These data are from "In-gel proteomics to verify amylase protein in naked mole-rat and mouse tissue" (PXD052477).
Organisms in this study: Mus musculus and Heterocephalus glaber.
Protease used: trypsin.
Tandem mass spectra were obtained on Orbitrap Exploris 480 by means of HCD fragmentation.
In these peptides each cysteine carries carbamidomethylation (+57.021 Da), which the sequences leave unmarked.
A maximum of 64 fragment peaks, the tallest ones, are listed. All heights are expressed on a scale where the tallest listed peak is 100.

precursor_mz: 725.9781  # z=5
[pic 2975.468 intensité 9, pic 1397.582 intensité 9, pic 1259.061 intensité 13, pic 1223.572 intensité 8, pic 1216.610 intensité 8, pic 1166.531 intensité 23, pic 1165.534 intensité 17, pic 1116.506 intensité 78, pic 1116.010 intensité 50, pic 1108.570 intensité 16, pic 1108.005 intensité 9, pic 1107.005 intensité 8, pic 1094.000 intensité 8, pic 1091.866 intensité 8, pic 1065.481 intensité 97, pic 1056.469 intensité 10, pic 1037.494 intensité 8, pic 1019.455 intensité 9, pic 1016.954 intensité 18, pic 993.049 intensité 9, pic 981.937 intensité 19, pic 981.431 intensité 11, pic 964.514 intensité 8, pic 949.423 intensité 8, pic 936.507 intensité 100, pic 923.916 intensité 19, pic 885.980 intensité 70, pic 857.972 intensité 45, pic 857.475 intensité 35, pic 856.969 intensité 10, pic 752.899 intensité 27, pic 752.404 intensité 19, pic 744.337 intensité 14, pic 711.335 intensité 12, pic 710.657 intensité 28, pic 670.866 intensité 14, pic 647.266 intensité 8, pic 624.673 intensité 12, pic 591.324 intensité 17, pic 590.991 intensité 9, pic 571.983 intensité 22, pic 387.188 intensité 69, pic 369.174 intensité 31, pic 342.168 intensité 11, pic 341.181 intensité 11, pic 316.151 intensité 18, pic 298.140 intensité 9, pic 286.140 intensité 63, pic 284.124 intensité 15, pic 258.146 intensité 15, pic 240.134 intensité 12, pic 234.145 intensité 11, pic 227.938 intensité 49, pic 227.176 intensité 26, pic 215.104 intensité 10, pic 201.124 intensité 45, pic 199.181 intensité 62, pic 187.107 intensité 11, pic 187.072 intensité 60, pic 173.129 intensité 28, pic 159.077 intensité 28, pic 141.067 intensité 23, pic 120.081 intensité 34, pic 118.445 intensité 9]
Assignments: 234.145 y2 +SK | 670.866 y12²⁺ | 752.404 y13²⁺ +Y | 857.475 y15²⁺ +PL | 571.983 y15³⁺ | 885.980 y16²⁺ +G | 590.991 y16³⁺ | 936.507 y17²⁺ +T | 624.673 y17³⁺ | 993.049 y18²⁺ +I | 227.176 b2 +LL | 2975.468 b27-NH3 | 199.181 a2 | 240.134 internal-GSI-H2O | 258.146 internal-GSI | 120.081 immonium F | 591.324 y16³⁺+i | 752.899 y13²⁺+i | 857.972 y15²⁺+i
Proposed sequence: LLEGEETRFSTFSGSITGPLYTHRQPSVTISSK (tentative); or LLEGEETRFSTFSGSITGPIYTHRQPSVTISSK (tentative)
These differ only by I and L, which have the same mass.